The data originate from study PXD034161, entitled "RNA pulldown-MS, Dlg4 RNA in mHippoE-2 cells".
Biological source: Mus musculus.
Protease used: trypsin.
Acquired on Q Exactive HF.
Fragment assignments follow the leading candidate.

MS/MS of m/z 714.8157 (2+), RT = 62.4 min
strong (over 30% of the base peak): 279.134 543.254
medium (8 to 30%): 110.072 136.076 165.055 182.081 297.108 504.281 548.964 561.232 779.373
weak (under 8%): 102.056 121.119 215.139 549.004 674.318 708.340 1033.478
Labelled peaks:
y(1)+	182.081
y(2)+	297.108
b(5)+	561.232
b(6)+	674.318
imm E	102.056
imm Y	136.076
Candidates, best first: {"LNM[Oxidation]GEIETLDDY": "probable"}
Mods: oxidation on M3
Elemental formula: C60H93N13O25S
Monoisotopic mass: 1427.6126 Da
Explained intensity: 25%
Cleavages seen: 4 of 11
From protein: GRB10-interacting GYF protein 2 (Gigyf2, Q6Y7W8)
Protein positions: 1280-1291
Order not shown by the fragments: L1-E5, E7-D10